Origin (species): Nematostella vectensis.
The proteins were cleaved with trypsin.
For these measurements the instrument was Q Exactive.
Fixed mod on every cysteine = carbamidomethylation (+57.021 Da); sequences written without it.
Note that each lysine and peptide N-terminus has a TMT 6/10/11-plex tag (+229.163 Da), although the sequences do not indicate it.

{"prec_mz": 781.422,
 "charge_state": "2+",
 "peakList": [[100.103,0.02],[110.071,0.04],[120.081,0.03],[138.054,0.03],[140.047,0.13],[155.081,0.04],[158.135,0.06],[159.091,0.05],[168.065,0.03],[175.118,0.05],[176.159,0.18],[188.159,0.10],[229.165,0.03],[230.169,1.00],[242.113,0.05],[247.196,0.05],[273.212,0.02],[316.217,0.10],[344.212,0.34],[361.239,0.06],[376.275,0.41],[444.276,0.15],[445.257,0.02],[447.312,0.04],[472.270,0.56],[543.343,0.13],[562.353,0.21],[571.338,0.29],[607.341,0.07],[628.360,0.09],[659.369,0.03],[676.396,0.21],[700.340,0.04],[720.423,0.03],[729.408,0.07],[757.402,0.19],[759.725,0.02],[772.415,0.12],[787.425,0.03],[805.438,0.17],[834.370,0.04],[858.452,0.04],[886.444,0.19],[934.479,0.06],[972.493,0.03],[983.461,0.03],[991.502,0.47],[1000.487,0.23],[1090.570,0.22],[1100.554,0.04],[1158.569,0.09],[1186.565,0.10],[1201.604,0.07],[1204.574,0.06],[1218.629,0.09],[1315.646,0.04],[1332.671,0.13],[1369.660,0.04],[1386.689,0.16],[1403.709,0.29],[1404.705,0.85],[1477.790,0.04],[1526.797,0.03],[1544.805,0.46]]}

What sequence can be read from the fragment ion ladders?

Precursor m/z 781.422 at 2+ works out to 1560.829 Da neutral mass.

y series from the C-terminal end, starting value H2O + H+ (19.018):
y1 376.275: +357.257 = K(+229.16)
y2 562.353: +186.078 = W
y3 676.396: +114.043 = N
y4 805.438: +129.042 = E
y5 934.479: +129.041 = E
y6 991.502: +57.023 = G
y7 1090.570: +99.068 = V
y8 1218.629: +128.059 = Q
Delta mass, final y ion to intact peptide (MH+): 343.21 = N with the terminal +229.16

b series, reading in from the N-terminus, initial value a proton (1.007):
b1 344.212: +343.205 = N with the terminal +229.16
b2 472.270: +128.058 = Q
b3 571.338: +99.068 = V
b4 628.360: +57.022 = G
b5 757.402: +129.042 = E
b6 886.444: +129.042 = E
b7 1000.487: +114.043 = N
b8 1186.565: +186.078 = W
End of the b ladder to MH+ - H2O: 357.26 = K(+229.16)

The peptide in the match is NQVGEENWK, at 1560.830 Da by calculation.

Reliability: very strong
Matched peaks: 159.091 immonium W | 230.169 cleaved tag | 316.217 a_1 | 344.212 b_1 | 376.275 y_1 | 444.276 a_2 | 472.270 b_2 | 543.343 a_3 | 562.353 y_2 | 571.338 b_3 | 628.360 b_4 | 659.369 y_3-NH3 | 676.396 y_3 | 729.408 a_5 | 757.402 b_5 | 772.415 precursor-H2O²⁺ | 787.425 y_4-H2O | 805.438 y_4 | 858.452 a_6 | 886.444 b_6 | 934.479 y_5 | 972.493 a_7 | 983.461 b_7-NH3 | 991.502 y_6 | 1000.487 b_7 | 1090.570 y_7 | 1158.569 a_8 | 1186.565 b_8 | 1201.604 y_8-NH3 | 1218.629 y_8